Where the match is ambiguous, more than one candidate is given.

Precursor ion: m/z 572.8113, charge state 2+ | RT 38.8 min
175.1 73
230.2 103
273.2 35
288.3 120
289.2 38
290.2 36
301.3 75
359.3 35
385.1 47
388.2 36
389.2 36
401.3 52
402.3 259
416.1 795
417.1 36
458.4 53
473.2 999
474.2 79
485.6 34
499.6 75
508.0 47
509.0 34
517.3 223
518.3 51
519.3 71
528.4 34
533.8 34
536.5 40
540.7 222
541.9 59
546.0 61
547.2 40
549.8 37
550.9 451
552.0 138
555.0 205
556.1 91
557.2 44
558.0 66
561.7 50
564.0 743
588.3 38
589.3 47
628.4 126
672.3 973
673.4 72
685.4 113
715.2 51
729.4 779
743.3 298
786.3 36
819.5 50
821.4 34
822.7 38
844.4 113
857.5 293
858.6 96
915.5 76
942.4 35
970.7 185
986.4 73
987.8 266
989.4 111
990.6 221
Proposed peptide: [TMT6plex]-EGAADSPLR
Estimated confidence: likely
Alternative assignments: [TMT6plex]-EVVDPSGGR [long shot]
More than one sequence is compatible with the scan.
Neutral mass: 1143.608 Da
Marked peaks (top candidate):
175.1: y1+
288.3: y2+
729.4: y7+
359.3: b1+
416.1: b2+
673.4: b5+
857.5: b7+
970.7: b8+
388.2: a2+
564.0: parent-H2O++
417.1: b2+ isotope
858.6: b7+ isotope

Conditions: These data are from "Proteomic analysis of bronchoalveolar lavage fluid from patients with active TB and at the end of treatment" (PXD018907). Origin (species): Homo sapiens. Recorded for this sample: material: bronchoalveolar lavage fluid supernatant; mixed groups: active TB pretreatment and end of treatment in one TMT set; extract: albumin and IgG depleted, C18 StageTip fractionated peptides; fraction: fraction 1. Enzymatic digestion was performed using trypsin. Peptides were fragmented with CID and the spectra were recorded on Orbitrap Fusion Lumos. MS2 resolution: low (0.5 m/z tolerance).